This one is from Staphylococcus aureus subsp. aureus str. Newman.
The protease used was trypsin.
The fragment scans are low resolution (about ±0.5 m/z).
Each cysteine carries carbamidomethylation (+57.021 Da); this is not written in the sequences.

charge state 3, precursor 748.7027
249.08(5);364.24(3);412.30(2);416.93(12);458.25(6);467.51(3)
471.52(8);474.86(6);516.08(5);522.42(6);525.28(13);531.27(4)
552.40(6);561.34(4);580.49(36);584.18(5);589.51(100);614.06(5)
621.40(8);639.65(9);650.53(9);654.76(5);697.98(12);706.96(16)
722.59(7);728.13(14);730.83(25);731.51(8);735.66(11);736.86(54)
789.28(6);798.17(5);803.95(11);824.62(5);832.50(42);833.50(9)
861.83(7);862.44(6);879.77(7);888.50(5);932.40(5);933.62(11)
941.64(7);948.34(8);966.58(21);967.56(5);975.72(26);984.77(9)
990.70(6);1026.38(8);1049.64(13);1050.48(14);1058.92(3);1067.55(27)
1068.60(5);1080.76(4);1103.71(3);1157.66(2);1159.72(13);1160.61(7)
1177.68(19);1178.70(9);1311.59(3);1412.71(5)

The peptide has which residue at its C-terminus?
Residue: arginine (R).

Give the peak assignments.
522.42 (y4), 621.40 (y5), 735.66 (y6), 832.50 (y7), 416.93 (y7^2), 933.62 (y8), 467.51 (y8^2), 1080.76 (y9), 1177.68 (y10), 589.51 (y10^2), 798.17 (y14^2), 984.77 (y18^2), 364.24 (b3), 650.53 (b6), 966.58 (b9), 1067.55 (b10), 1311.59 (b12), 1412.71 (b13), 706.96 (b13^2), 1159.72 (y10-H2O), 580.49 (y10-H2O^2), 731.51 (y13-H2O^2), 975.72 (y18-H2O^2), 561.34 (b5-H2O), 1049.64 (b10-H2O), 1050.48 (b10-NH3), 525.28 (b10-H2O^2), 697.98 (b13-H2O^2), 967.56 (b9 iso1), 1068.60 (b10 iso1), 1160.61 (y10-H2O iso1), 1178.70 (y10 iso1)

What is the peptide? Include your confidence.
YISSQADNSTPFTPNVSLFR
Probability: 0.99

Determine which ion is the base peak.
m/z 589.51 is y10^2: the last 10 residues (PFTPNVSLFR), charge 2+.

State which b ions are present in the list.
b3, b6, b9, b10, b12 and b13.

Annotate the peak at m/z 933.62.
The peak at m/z 933.62 is y8: the last 8 residues (TPNVSLFR), charge 1+.